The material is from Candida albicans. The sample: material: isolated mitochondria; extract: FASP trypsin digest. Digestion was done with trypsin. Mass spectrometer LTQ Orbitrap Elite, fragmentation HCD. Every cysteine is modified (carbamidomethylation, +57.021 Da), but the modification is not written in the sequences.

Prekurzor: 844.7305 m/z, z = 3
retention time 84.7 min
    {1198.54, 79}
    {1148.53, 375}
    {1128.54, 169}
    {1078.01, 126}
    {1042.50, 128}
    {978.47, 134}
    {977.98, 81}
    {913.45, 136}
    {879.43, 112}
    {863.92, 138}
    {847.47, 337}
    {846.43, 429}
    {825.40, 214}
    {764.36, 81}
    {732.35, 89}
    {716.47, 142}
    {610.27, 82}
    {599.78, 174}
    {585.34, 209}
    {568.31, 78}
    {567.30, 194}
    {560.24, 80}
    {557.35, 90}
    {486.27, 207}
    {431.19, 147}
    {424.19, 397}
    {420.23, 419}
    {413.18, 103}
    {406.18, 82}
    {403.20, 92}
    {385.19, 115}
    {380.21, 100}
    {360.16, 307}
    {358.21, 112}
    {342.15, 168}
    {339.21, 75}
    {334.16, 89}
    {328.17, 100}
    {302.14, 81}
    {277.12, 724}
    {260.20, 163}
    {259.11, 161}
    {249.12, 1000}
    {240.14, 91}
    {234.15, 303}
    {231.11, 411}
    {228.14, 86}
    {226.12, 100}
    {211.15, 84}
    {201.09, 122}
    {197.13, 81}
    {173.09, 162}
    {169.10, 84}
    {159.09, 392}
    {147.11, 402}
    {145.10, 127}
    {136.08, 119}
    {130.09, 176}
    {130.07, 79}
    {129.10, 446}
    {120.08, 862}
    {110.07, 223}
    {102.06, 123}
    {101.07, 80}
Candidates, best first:
1. EFTAEEVAQHNKPGDCWCIIK - 98%
Formula: C110H166N30O35S2 | Theoretical neutral mass: 2531.1573 Da | Intensity explained: 58% | Bonds covered: 11 of 20 | Measured neutral mass: 2531.170 Da | Order not shown by the fragments: E1-F2, A8-Q9, H10-K12, P13-D15, C16-I19
Annotated peaks: 101.07 imm. Q | 102.06 a1+ | 110.07 imm. H | 120.08 imm. F | 129.10 y1-H2O+ | 130.09 y1-NH3+ | 145.10 int TA-CO | 147.11 y1+ | 159.09 imm. W | 173.09 int TA | 201.09 int AE | 249.12 a2+ | 259.11 b2-H2O+ | 260.20 y2+ | 277.12 b2+ | 302.14 int TAE | 360.16 b3-H2O+ | 380.21 int HNK | 431.19 b4-H2O+ | 560.24 b5-H2O+ | 732.35 b13-H2O++ | 764.36 y12++ | 863.92 y14++ | 879.43 y6+ | 913.45 y15++ | 977.98 y16++ | 978.47 y16++ isotope | 1042.50 y17++ | 1078.01 y18++ | 1128.54 y19++ | 1148.53 y9+